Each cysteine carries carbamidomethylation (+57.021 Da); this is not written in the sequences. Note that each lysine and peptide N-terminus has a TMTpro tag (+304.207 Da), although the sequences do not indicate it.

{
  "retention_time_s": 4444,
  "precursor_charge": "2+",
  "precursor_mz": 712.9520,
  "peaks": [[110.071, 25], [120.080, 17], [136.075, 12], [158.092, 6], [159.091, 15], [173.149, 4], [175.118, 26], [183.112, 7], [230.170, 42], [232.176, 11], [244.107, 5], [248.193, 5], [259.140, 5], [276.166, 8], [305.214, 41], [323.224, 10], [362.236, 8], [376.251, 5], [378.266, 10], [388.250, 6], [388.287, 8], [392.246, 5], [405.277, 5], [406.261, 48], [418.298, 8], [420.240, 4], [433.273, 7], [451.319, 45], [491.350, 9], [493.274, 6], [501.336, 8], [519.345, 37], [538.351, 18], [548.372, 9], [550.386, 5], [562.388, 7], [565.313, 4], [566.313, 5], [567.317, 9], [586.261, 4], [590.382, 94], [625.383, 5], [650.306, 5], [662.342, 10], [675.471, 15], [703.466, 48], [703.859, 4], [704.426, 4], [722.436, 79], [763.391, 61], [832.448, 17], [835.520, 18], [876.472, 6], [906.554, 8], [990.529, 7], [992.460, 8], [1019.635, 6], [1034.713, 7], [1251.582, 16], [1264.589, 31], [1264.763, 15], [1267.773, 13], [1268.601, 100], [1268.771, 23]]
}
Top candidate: TIALPSSK, probability 0.99
Elemental formula: C52[13C]14H115N11[15N]4O18
Precursor error: -0.1 ppm
Explained intensity: 45%
Bonds covered: 7 of 7
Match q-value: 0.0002
From protein: WASH complex subunit 2 (Washc2, Q6PGL7)
Position in protein: 510-517
Protein's organism: Mus musculus
Order not shown by the fragments: none
Assignments: 590.382 [b3], 722.436 [y4], 703.466 [b4], 406.261 [b1], 451.319 [y1], 305.214 [tag ion], 519.345 [b2], 835.520 [y5], 538.351 [y2], 675.471 [a4], 378.266 [a1], 491.350 [a2], 906.554 [y6], 501.336 [b2-H2O], 562.388 [a3], 1019.635 [y7], 625.383 [y3], 704.426 [y4-H2O]
Further peaks fit a co-eluting peptide: QGGDLGWMTR, charge 2, m/z 712.87; its peaks: 175.118 [y1], 276.166 [y2], 650.306 [y5], 662.342 [b4], 763.391 [y6], 832.448 [b6], 992.460 [y9]

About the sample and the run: Sample organism: Mus musculus. Sample details: material: chondrocytes; extract: total protein (unenriched); fraction: 04. For digestion, trypsin was used. Analysis was carried out on Orbitrap Fusion Lumos.